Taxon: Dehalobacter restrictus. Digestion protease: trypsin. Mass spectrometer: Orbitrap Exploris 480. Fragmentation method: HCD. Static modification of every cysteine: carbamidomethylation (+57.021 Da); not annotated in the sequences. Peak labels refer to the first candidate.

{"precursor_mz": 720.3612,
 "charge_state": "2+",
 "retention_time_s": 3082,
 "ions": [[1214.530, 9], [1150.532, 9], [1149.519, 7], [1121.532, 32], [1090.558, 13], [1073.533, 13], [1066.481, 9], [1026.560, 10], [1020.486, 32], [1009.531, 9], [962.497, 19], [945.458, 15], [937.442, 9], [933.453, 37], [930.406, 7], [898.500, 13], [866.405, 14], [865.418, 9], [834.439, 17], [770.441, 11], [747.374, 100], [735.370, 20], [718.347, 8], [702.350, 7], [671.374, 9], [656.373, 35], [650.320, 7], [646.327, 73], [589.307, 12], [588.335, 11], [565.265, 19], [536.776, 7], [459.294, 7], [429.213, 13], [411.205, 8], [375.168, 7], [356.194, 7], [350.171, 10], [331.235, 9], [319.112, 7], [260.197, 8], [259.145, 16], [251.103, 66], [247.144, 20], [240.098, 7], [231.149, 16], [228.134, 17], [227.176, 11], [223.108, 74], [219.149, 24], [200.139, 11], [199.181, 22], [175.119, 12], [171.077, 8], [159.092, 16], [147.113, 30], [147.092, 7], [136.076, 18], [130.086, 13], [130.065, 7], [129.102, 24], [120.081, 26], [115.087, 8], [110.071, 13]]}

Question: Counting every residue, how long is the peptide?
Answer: It has 12 residues.

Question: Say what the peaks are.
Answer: 147.113 is y1 | 260.197 is y2 | 331.235 is y3 | 459.294 is y4 | 588.335 is y5 | 735.370 is y6 | 834.439 is y7 | 962.497 is y8 | 1090.558 is y9 | 251.103 is b2 | 350.171 is b3 | 129.102 is y1-H2O | 130.086 is y1-NH3 | 671.374 is y6-CH4SO | 718.347 is y6-NH3 | 770.441 is y7-CH4SO | 898.500 is y8-CH4SO | 1026.560 is y9-CH4SO | 1073.533 is y9-NH3 | 536.776 is y9-H2O^2 | 223.108 is a2 | 356.194 is int VQQ | 375.168 is int QVM(+15.99) | 136.076 is immonium Y

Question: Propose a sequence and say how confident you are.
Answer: SYVQQVM(+15.99)EQAIK (very strong)

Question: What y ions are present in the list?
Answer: y1, y2, y3, y4, y5, y6, y7, y8 and y9.

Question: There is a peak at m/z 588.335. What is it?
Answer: You are looking at y5 at m/z 588.335, which corresponds to the last 5 residues (EQAIK), charge 1+.

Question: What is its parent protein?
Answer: Glutamate dehydrogenase (GQ588_12140, A0A857DL77), residues 2 to 13.

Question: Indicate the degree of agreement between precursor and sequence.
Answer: The expected m/z is 720.3636, making the error -3.3 ppm.